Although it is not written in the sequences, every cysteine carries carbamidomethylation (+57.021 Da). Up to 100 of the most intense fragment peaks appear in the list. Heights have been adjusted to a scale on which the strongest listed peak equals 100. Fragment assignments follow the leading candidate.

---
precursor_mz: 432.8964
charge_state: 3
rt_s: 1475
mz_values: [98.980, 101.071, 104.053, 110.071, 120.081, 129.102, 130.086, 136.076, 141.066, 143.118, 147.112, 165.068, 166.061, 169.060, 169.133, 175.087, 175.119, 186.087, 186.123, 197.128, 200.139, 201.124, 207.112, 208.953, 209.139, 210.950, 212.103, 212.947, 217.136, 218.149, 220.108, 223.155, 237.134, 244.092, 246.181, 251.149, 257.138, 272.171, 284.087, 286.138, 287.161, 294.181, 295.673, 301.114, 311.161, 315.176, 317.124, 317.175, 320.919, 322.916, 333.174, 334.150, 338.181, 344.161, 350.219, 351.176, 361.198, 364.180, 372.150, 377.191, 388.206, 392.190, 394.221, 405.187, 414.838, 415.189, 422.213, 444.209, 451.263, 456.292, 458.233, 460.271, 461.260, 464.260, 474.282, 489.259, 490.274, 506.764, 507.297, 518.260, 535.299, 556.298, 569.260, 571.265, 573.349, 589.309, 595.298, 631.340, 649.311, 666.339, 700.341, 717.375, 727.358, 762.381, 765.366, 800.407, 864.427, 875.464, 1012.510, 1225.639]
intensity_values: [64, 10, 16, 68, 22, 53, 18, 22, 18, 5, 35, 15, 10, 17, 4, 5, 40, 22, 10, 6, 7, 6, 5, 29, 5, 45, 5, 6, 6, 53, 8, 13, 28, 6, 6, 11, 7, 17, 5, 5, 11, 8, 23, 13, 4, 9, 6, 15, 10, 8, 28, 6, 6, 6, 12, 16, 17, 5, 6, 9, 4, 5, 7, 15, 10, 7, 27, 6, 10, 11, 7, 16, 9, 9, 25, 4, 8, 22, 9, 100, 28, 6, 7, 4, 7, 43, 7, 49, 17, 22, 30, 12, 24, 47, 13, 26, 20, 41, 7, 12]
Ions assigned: y5+ 518.260, Imm-H 110.071, y2+ 218.149, y1-H2O+ 129.102, y6+ 631.340, y7+ 762.381, y8+ 875.464, y1+ 147.112, y3+ 333.174, b5+ 535.299, b4+ 422.213, b6+ 666.339, b2+ 186.087, y9++ 506.764, y1-NH3+ 130.086, b2-NH3+ 169.060, b6-NH3+ 649.311, Imm-M 104.053, internal NVH 351.176, b4-NH3+ 405.187, internal GQD 301.114, y11+ 1225.639, internal VHI 350.219, Imm-Q 101.071, internal NVHI 464.260, a4+ 394.221, y2-H2O+ 200.139, y9+++ 338.181, internal GQDA 372.150, y4-NH3+ 444.209, y2-NH3+ 201.124, y10++ 556.298
Best candidate: ANVHIMLGQDAK
Confidence in the match: very high
Modifications: none; Elemental formula: C55H93N17O17S; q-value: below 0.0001; Protein: TPR repeat-containing protein (SMACR_07281, A0A8S8ZLY3); Location: 220-231; Organism: Sordaria macrospora; Observed mass: 1295.667 Da; Residues the ladder does not order: G8-Q9

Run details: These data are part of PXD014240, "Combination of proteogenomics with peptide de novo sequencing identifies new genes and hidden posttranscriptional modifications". Species sampled: Sordaria macrospora. Sample conditions: strain: R19027 (wild type); genotype: wild type; genome: PRJNA391581; material: mycelium; time: 7 days; medium: BMM liquid medium; method: trypsin digestion, pH 8. Digest: trypsin.